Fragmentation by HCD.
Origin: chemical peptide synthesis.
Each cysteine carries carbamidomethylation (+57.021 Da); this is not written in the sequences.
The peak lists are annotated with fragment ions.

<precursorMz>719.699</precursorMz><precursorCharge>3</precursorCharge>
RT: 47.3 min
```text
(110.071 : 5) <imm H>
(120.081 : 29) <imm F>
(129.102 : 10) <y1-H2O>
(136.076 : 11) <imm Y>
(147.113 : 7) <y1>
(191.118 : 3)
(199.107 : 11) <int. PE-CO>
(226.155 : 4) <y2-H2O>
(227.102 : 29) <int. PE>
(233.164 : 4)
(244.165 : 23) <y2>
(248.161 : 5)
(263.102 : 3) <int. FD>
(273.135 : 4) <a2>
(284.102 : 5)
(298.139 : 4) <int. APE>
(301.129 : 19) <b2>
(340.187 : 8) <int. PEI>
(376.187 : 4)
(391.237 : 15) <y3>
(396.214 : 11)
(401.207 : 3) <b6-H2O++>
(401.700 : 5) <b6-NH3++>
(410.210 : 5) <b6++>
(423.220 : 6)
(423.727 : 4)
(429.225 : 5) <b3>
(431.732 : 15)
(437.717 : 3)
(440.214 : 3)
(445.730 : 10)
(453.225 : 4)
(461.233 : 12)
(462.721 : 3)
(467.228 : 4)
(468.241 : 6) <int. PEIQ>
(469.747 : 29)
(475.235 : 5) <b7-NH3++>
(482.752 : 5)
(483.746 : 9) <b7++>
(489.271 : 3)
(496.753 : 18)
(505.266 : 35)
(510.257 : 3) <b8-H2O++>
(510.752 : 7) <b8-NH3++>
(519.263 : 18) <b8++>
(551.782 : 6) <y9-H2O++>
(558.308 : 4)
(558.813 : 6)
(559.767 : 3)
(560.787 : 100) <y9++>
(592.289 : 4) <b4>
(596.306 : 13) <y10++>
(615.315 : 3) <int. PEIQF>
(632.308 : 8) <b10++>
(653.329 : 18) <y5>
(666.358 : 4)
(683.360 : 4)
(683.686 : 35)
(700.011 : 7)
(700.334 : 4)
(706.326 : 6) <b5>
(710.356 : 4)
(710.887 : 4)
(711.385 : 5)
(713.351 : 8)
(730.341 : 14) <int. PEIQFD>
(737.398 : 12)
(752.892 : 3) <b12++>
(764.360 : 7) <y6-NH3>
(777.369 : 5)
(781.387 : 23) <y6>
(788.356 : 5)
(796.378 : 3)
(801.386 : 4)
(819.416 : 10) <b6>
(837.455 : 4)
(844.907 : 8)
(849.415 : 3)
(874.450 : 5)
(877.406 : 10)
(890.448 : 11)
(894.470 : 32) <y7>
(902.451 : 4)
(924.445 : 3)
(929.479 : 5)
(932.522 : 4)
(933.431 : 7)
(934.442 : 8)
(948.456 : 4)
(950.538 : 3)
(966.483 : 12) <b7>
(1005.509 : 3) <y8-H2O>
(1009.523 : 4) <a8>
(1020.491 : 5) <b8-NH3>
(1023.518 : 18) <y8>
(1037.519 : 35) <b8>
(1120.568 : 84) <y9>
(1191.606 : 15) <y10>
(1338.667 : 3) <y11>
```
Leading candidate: YHKYNLFAPEIQFDFPK (0.99)
Formula: C106H145N23O26
Backbone bonds with an ion: 14 of 16
Measured neutral mass: 2156.075 Da
Order not fixed by the main ion series: Y1-H2, F13-D14